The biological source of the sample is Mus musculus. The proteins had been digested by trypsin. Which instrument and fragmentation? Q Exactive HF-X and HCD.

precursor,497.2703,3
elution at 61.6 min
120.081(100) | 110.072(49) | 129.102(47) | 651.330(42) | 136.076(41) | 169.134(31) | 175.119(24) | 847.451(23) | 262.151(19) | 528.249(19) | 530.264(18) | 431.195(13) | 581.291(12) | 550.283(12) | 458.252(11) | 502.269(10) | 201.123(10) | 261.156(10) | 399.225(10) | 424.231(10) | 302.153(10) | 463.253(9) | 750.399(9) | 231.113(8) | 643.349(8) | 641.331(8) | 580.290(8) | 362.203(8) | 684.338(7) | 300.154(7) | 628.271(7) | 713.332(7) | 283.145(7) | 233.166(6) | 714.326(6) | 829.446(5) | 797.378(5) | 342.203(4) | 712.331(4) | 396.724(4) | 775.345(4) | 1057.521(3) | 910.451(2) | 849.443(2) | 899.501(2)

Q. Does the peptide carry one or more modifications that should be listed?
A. None.

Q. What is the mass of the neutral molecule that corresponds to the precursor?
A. With 1.00728 as the proton mass, (m/z − 1.00728) × 3 = 1488.789 Da.

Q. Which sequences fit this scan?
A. MGLEVIPVTSTTNK
Reliability: near certain

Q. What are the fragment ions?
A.
m/z 129.10: y1-H2O+
m/z 261.16: y2+
m/z 300.15: int GLE
m/z 302.15: b3+
m/z 342.20: int LEV
m/z 362.20: y3+
m/z 399.23: int GLEV
m/z 424.23: y8++
m/z 431.20: b4+
m/z 463.25: y4+
m/z 502.27: a5+
m/z 530.26: b5+
m/z 550.28: y5+
m/z 643.35: b6+
m/z 651.33: y6+
m/z 750.40: y7+
m/z 829.45: y8-H2O+
m/z 847.45: y8+

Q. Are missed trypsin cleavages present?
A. No, none.

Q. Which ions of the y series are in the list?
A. y2, y3, y4, y5, y6, y7 and y8.